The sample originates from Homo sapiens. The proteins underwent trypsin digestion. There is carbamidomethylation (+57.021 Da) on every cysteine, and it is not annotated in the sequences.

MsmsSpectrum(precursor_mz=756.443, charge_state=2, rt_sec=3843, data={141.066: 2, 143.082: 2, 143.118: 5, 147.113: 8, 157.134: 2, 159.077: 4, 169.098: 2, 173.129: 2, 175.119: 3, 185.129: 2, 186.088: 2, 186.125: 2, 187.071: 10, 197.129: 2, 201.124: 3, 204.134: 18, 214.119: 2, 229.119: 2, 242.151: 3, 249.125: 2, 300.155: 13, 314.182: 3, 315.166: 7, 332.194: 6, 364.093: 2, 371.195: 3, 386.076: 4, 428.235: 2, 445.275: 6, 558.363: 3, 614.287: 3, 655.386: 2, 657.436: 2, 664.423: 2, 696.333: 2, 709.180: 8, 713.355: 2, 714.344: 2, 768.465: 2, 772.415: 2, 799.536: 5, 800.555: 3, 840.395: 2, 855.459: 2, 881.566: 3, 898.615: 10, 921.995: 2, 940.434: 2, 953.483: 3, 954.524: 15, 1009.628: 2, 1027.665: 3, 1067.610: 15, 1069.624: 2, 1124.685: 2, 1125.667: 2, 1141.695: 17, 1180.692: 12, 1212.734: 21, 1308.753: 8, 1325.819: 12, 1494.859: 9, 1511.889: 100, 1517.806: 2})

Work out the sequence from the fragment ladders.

The precursor has m/z 756.443 and charge 2+, which gives a neutral mass of 1510.871 Da.

y series, C-terminal end first, starting from the mass of water plus a proton (19.018):
y1 147.113: +128.095 = K
y2 204.134: +57.021 = G
y3 332.194: +128.060 = Q
y4 445.275: +113.081 = L/I
y5 558.363: +113.088 = L/I
y6 657.436: +99.073 = V
y7 799.536: +142.100 = K(+14.02)
y8 898.615: +99.079 = V
y9 1027.665: +129.050 = E
y10 1141.695: +114.030 = N
y11 1212.734: +71.039 = A
y12 1325.819: +113.085 = L/I
The last y ion falls 186.06 short of MH+, which corresponds to possibly W, or A + D, or E + G

In the b series, reading runs from the N-terminus and begins at a proton (1.007):
b 187.071: +186.064 = possibly W, or A + D, or E + G
b 300.155: +113.084 = L/I
b 371.195: +71.040 = A
b 614.287: +243.092 = possibly D + Q, or E + N, or G + W
b 713.355: +99.068 = V
b 855.459: +142.104 = K(+14.02)
b 954.524: +99.065 = V
b 1067.610: +113.086 = L/I
b 1180.692: +113.082 = L/I
b 1308.753: +128.061 = Q
Interval from the last b ion to the full peptide (MH+ less H2O): 185.12 = possibly G + K

Combined: (186.064 Da)LANEVK[+14.0157]VLLQGK. These steps give only the mass of each gap. L stands for leucine or isoleucine, which have the same mass.

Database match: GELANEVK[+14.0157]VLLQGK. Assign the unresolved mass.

186.064 = GE (calculated 186.064)
Peptide mass: 1510.872 Da (calculated).

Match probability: 90%
Marked peaks: 147.113 is y1, 157.134 is int LA-28, 159.077 is a2, 185.129 is int LA, 186.088 is int AN, 186.125 is y2-18, 187.071 is b2, 201.124 is int EV-28, 204.134 is y2, 229.119 is int EV, 242.151 is int LQ, 300.155 is b3, 314.182 is y3-18, 315.166 is y3-17, 332.194 is y3, 371.195 is b4, 428.235 is b8^2, 445.275 is y4, 558.363 is y5, 614.287 is b6, 657.436 is y6, 696.333 is b7-17, 713.355 is b7, 799.536 is y7, 855.459 is b8, 898.615 is y8, 954.524 is b9, 1009.628 is y9-18, 1027.665 is y9, 1067.610 is b10, 1124.685 is y10-17, 1141.695 is y10, 1180.692 is b11, 1212.734 is y11, 1308.753 is b12, 1325.819 is y12, 1511.889 is prec